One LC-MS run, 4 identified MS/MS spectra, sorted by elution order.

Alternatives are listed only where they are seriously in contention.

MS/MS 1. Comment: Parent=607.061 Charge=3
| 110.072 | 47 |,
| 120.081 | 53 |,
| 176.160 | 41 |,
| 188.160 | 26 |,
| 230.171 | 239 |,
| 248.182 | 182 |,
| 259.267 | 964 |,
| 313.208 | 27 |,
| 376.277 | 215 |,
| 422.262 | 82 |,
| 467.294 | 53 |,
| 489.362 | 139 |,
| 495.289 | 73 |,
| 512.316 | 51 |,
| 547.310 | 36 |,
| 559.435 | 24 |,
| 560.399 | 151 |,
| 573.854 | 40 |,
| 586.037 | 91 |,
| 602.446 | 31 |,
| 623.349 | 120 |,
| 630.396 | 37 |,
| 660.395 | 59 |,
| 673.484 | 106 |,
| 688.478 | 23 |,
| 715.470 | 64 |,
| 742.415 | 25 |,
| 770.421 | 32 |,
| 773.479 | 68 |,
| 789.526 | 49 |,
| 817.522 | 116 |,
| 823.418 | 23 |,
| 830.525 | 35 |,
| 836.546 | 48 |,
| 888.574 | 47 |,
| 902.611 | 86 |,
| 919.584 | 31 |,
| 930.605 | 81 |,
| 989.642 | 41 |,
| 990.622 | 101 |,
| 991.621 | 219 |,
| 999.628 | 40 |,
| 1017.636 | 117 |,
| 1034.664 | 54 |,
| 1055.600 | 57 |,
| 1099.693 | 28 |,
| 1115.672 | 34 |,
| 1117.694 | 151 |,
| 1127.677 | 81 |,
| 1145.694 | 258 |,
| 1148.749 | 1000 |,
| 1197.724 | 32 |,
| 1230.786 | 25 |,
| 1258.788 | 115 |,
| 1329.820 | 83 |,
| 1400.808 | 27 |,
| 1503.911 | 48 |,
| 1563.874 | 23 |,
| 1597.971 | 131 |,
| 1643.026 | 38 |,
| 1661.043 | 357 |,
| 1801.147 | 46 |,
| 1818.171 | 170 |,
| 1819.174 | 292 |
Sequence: [+229.1629]-K[+229.1629]ETLSQLAIK[+229.1629] with an M+1 precursor
Confidence: 99%
Identified fragments:
| 110.072 | 47 | <none>,
| 120.081 | 53 | <none>,
| 176.160 | 41 | <none>,
| 188.160 | 26 | <none>,
| 230.171 | 239 | <cleaved tag>,
| 248.182 | 182 | <none>,
| 259.267 | 964 | <none>,
| 313.208 | 27 | <none>,
| 376.277 | 215 | <y1>,
| 422.262 | 82 | <none>,
| 467.294 | 53 | <none>,
| 489.362 | 139 | <y2>,
| 495.289 | 73 | <none>,
| 512.316 | 51 | <none>,
| 547.310 | 36 | <none>,
| 559.435 | 24 | <a1>,
| 560.399 | 151 | <y3>,
| 573.854 | 40 | <none>,
| 586.037 | 91 | <none>,
| 602.446 | 31 | <none>,
| 623.349 | 120 | <none>,
| 630.396 | 37 | <none>,
| 660.395 | 59 | <none>,
| 673.484 | 106 | <y4>,
| 688.478 | 23 | <a2>,
| 715.470 | 64 | <none>,
| 742.415 | 25 | <none>,
| 770.421 | 32 | <none>,
| 773.479 | 68 | <none>,
| 789.526 | 49 | <a3>,
| 817.522 | 116 | <b3>,
| 823.418 | 23 | <none>,
| 830.525 | 35 | <none>,
| 836.546 | 48 | <none>,
| 888.574 | 47 | <y6>,
| 902.611 | 86 | <a4>,
| 919.584 | 31 | <none>,
| 930.605 | 81 | <b4>,
| 989.642 | 41 | <a5>,
| 990.622 | 101 | <none>,
| 991.621 | 219 | <none>,
| 999.628 | 40 | <b5-H2O>,
| 1017.636 | 117 | <b5>,
| 1034.664 | 54 | <none>,
| 1055.600 | 57 | <none>,
| 1099.693 | 28 | <none>,
| 1115.672 | 34 | <none>,
| 1117.694 | 151 | <none>,
| 1127.677 | 81 | <b6-H2O>,
| 1145.694 | 258 | <b6>,
| 1148.749 | 1000 | <none>,
| 1197.724 | 32 | <none>,
| 1230.786 | 25 | <a7>,
| 1258.788 | 115 | <b7>,
| 1329.820 | 83 | <b8>,
| 1400.808 | 27 | <none>,
| 1503.911 | 48 | <none>,
| 1563.874 | 23 | <none>,
| 1597.971 | 131 | <none>,
| 1643.026 | 38 | <none>,
| 1661.043 | 357 | <none>,
| 1801.147 | 46 | <none>,
| 1818.171 | 170 | <p>,
| 1819.174 | 292 | <p 13C>

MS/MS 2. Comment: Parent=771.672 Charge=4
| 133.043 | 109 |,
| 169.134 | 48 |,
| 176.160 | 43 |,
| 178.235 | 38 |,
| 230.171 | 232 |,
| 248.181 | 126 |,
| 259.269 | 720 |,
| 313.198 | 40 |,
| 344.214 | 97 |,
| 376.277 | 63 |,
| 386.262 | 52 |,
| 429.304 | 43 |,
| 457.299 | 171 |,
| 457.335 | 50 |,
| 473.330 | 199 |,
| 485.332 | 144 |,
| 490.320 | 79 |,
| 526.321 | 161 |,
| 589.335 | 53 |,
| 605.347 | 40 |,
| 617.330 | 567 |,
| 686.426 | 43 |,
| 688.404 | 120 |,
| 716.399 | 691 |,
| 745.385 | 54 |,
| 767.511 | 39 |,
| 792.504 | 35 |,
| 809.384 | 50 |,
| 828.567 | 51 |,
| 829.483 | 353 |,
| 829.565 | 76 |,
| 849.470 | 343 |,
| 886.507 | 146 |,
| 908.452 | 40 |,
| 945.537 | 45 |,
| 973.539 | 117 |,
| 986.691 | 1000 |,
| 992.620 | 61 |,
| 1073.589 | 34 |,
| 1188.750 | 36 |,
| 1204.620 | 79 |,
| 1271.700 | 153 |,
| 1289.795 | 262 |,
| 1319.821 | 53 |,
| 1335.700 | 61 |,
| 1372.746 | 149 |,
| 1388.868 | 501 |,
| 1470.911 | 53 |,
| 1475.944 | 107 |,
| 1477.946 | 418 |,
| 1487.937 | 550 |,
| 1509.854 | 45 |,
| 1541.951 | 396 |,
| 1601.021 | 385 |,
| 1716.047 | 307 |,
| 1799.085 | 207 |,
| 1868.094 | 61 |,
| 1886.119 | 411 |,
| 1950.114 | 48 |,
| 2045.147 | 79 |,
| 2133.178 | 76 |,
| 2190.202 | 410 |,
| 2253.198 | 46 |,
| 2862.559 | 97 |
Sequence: [+229.1629]-NIC[+57.0215]VIGSC[+57.0215]SM[+15.9949]DLVVTSDK[+229.1629]RPK[+229.1629] with an M+1 precursor
Confidence: 99%
Identified fragments:
| 133.043 | 109 | <C(cam) immonium>,
| 169.134 | 48 | <none>,
| 176.160 | 43 | <none>,
| 178.235 | 38 | <none>,
| 230.171 | 232 | <cleaved tag>,
| 248.181 | 126 | <none>,
| 259.269 | 720 | <none>,
| 313.198 | 40 | <none>,
| 344.214 | 97 | <b1>,
| 376.277 | 63 | <y1>,
| 386.262 | 52 | <none>,
| 429.304 | 43 | <a2>,
| 457.299 | 171 | <b2>,
| 457.335 | 50 | <none>,
| 473.330 | 199 | <y2>,
| 485.332 | 144 | <y4-NH3^2>,
| 490.320 | 79 | <none>,
| 526.321 | 161 | <none>,
| 589.335 | 53 | <a3>,
| 605.347 | 40 | <none>,
| 617.330 | 567 | <b3>,
| 686.426 | 43 | <y8-NH3^2>,
| 688.404 | 120 | <a4>,
| 716.399 | 691 | <b4>,
| 745.385 | 54 | <none>,
| 767.511 | 39 | <none>,
| 792.504 | 35 | <y10-NH3^2>,
| 809.384 | 50 | <none>,
| 828.567 | 51 | <none>,
| 829.483 | 353 | <b5>,
| 829.565 | 76 | <none>,
| 849.470 | 343 | <none>,
| 886.507 | 146 | <b6>,
| 908.452 | 40 | <none>,
| 945.537 | 45 | <a7>,
| 973.539 | 117 | <b7>,
| 986.691 | 1000 | <y4>,
| 992.620 | 61 | <none>,
| 1073.589 | 34 | <none>,
| 1188.750 | 36 | <y6>,
| 1204.620 | 79 | <none>,
| 1271.700 | 153 | <none>,
| 1289.795 | 262 | <y7>,
| 1319.821 | 53 | <none>,
| 1335.700 | 61 | <none>,
| 1372.746 | 149 | <none>,
| 1388.868 | 501 | <y8>,
| 1470.911 | 53 | <y9-NH3>,
| 1475.944 | 107 | <none>,
| 1477.946 | 418 | <none>,
| 1487.937 | 550 | <y9>,
| 1509.854 | 45 | <none>,
| 1541.951 | 396 | <none>,
| 1601.021 | 385 | <y10>,
| 1716.047 | 307 | <y11>,
| 1799.085 | 207 | <y12-CH4SO>,
| 1868.094 | 61 | <none>,
| 1886.119 | 411 | <y13-CH4SO>,
| 1950.114 | 48 | <y13>,
| 2045.147 | 79 | <none>,
| 2133.178 | 76 | <y15-CH4SO>,
| 2190.202 | 410 | <y16-CH4SO>,
| 2253.198 | 46 | <none>,
| 2862.559 | 97 | <none>

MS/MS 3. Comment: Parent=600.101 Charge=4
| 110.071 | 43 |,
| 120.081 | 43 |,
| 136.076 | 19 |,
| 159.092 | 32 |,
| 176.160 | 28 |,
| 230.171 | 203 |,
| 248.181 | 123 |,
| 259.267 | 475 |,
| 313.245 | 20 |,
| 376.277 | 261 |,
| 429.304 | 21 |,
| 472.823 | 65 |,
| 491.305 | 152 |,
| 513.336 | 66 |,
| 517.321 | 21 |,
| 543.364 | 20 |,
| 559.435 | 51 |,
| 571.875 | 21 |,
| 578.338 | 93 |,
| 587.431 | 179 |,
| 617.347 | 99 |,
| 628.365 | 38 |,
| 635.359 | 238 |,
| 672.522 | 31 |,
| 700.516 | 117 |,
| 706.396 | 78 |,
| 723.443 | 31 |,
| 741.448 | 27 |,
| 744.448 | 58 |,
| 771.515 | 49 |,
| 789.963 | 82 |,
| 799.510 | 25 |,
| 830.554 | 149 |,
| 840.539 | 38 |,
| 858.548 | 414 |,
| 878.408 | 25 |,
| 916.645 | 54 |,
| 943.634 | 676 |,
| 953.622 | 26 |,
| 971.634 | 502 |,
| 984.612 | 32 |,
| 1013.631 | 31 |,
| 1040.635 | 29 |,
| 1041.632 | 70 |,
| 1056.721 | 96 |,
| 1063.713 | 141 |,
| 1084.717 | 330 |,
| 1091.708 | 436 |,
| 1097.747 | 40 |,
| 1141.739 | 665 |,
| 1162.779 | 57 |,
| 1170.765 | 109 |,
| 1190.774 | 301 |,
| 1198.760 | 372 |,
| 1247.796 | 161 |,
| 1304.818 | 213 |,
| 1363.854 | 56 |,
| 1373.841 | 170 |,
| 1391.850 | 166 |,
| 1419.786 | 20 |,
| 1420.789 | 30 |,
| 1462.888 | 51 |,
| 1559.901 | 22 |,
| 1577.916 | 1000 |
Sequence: [+229.1629]-K[+229.1629]IPFFVGGSADLAGSN[+0.9840]K[+229.1629] with an M+1 precursor
Confidence: 90%
Identified fragments:
| 110.071 | 43 | <none>,
| 120.081 | 43 | <F immonium>,
| 136.076 | 19 | <none>,
| 159.092 | 32 | <none>,
| 176.160 | 28 | <none>,
| 230.171 | 203 | <cleaved tag>,
| 248.181 | 123 | <none>,
| 259.267 | 475 | <none>,
| 313.245 | 20 | <none>,
| 376.277 | 261 | <y1>,
| 429.304 | 21 | <none>,
| 472.823 | 65 | <b4^2>,
| 491.305 | 152 | <y2>,
| 513.336 | 66 | <none>,
| 517.321 | 21 | <none>,
| 543.364 | 20 | <none>,
| 559.435 | 51 | <a1>,
| 571.875 | 21 | <none>,
| 578.338 | 93 | <y3>,
| 587.431 | 179 | <b1>,
| 617.347 | 99 | <y4-H2O>,
| 628.365 | 38 | <none>,
| 635.359 | 238 | <y4>,
| 672.522 | 31 | <a2>,
| 700.516 | 117 | <b2>,
| 706.396 | 78 | <y5>,
| 723.443 | 31 | <none>,
| 741.448 | 27 | <none>,
| 744.448 | 58 | <none>,
| 771.515 | 49 | <none>,
| 789.963 | 82 | <none>,
| 799.510 | 25 | <none>,
| 830.554 | 149 | <none>,
| 840.539 | 38 | <none>,
| 858.548 | 414 | <none>,
| 878.408 | 25 | <none>,
| 916.645 | 54 | <none>,
| 943.634 | 676 | <none>,
| 953.622 | 26 | <none>,
| 971.634 | 502 | <none>,
| 984.612 | 32 | <none>,
| 1013.631 | 31 | <none>,
| 1040.635 | 29 | <none>,
| 1041.632 | 70 | <none>,
| 1056.721 | 96 | <none>,
| 1063.713 | 141 | <a5>,
| 1084.717 | 330 | <none>,
| 1091.708 | 436 | <b5>,
| 1097.747 | 40 | <none>,
| 1141.739 | 665 | <none>,
| 1162.779 | 57 | <a6>,
| 1170.765 | 109 | <none>,
| 1190.774 | 301 | <b6>,
| 1198.760 | 372 | <none>,
| 1247.796 | 161 | <b7>,
| 1304.818 | 213 | <b8>,
| 1363.854 | 56 | <a9>,
| 1373.841 | 170 | <b9-H2O>,
| 1391.850 | 166 | <b9>,
| 1419.786 | 20 | <none>,
| 1420.789 | 30 | <none>,
| 1462.888 | 51 | <b10>,
| 1559.901 | 22 | <b11-H2O>,
| 1577.916 | 1000 | <b11>

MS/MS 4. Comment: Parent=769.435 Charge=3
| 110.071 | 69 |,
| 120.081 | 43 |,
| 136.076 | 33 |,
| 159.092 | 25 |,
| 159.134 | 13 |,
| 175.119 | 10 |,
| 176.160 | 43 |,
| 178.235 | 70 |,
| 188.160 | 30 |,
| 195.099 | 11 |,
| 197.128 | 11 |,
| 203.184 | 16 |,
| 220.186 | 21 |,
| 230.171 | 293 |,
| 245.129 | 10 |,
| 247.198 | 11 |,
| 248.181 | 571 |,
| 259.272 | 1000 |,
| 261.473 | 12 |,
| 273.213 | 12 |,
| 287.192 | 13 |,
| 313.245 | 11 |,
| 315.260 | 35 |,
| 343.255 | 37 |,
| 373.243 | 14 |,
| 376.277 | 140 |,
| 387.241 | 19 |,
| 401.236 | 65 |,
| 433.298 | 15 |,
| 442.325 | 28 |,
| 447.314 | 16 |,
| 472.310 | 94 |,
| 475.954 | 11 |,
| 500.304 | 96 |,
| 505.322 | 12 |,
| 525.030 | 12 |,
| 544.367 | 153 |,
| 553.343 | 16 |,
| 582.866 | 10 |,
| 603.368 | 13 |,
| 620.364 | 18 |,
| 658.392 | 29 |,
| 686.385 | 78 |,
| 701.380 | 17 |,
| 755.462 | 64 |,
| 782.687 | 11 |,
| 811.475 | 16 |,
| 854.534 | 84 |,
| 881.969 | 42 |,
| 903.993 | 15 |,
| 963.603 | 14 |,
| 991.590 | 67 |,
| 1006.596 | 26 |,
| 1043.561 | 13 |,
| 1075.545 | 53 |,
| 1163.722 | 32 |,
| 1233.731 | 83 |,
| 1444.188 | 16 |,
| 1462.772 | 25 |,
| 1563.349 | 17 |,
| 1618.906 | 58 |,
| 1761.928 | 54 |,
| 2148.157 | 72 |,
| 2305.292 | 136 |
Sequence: [+229.1629]-GNVWPWGDK[+229.1629]FDPAK[+229.1629] with an M+2 precursor
Confidence: 99%
Identified fragments:
| 110.071 | 69 | <none>,
| 120.081 | 43 | <F immonium>,
| 136.076 | 33 | <none>,
| 159.092 | 25 | <W immonium>,
| 159.134 | 13 | <none>,
| 175.119 | 10 | <none>,
| 176.160 | 43 | <none>,
| 178.235 | 70 | <none>,
| 188.160 | 30 | <none>,
| 195.099 | 11 | <none>,
| 197.128 | 11 | <none>,
| 203.184 | 16 | <none>,
| 220.186 | 21 | <none>,
| 230.171 | 293 | <cleaved tag>,
| 245.129 | 10 | <none>,
| 247.198 | 11 | <none>,
| 248.181 | 571 | <none>,
| 259.272 | 1000 | <none>,
| 261.473 | 12 | <none>,
| 273.213 | 12 | <none>,
| 287.192 | 13 | <b1>,
| 313.245 | 11 | <none>,
| 315.260 | 35 | <none>,
| 343.255 | 37 | <none>,
| 373.243 | 14 | <a2>,
| 376.277 | 140 | <y1>,
| 387.241 | 19 | <none>,
| 401.236 | 65 | <b2>,
| 433.298 | 15 | <none>,
| 442.325 | 28 | <none>,
| 447.314 | 16 | <y2>,
| 472.310 | 94 | <a3>,
| 475.954 | 11 | <none>,
| 500.304 | 96 | <b3>,
| 505.322 | 12 | <none>,
| 525.030 | 12 | <none>,
| 544.367 | 153 | <y3>,
| 553.343 | 16 | <none>,
| 582.866 | 10 | <none>,
| 603.368 | 13 | <none>,
| 620.364 | 18 | <none>,
| 658.392 | 29 | <a4>,
| 686.385 | 78 | <b4>,
| 701.380 | 17 | <none>,
| 755.462 | 64 | <none>,
| 782.687 | 11 | <none>,
| 811.475 | 16 | <none>,
| 854.534 | 84 | <none>,
| 881.969 | 42 | <none>,
| 903.993 | 15 | <none>,
| 963.603 | 14 | <none>,
| 991.590 | 67 | <none>,
| 1006.596 | 26 | <none>,
| 1043.561 | 13 | <none>,
| 1075.545 | 53 | <none>,
| 1163.722 | 32 | <y6>,
| 1233.731 | 83 | <none>,
| 1444.188 | 16 | <none>,
| 1462.772 | 25 | <none>,
| 1563.349 | 17 | <none>,
| 1618.906 | 58 | <y10>,
| 1761.928 | 54 | <none>,
| 2148.157 | 72 | <none>,
| 2305.292 | 136 | <none>

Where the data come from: Organism: Bacillus subtilis PY79. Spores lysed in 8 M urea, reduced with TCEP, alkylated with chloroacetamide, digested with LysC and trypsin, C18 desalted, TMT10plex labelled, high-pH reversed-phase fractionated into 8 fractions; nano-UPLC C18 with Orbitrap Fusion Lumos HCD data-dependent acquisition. The sample: strain: PY79; material: mature spores; extract: high pH reversed-phase peptide fraction; fraction: 7. Peptides were produced with trypsin as the protease.